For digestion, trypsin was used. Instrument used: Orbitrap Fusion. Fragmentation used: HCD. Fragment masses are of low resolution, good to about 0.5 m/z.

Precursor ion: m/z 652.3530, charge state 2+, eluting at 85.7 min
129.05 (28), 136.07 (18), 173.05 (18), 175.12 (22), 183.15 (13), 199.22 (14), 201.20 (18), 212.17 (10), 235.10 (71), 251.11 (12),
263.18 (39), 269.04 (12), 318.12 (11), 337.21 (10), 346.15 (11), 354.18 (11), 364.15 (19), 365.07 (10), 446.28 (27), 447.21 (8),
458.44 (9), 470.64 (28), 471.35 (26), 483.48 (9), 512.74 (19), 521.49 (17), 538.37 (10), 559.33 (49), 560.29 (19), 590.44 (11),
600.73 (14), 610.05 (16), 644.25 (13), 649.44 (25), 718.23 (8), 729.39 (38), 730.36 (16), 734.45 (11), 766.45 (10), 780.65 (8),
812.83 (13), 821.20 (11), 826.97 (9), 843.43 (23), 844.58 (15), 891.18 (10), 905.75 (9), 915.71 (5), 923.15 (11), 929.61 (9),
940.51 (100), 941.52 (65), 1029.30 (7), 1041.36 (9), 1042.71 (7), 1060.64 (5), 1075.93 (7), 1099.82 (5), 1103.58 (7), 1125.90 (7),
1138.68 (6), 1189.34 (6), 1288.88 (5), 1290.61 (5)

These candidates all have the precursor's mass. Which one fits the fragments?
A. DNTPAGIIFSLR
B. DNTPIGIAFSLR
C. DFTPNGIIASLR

Best fit: C
Matched b and y ions per candidate: 2 for A, 3 for B and 14 for C.

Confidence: 99%
Matched peaks:
mz,ion
175.12,y1
235.10,a2
263.18,b2
346.15,b3-H2O
364.15,b3
446.28,y4
447.21,y4 isotope
521.49,y10++
559.33,y5
560.29,y5 isotope
729.39,y7
730.36,y7 isotope
843.43,y8
844.58,y8 isotope
929.61,b9
940.51,y9
941.52,y9 isotope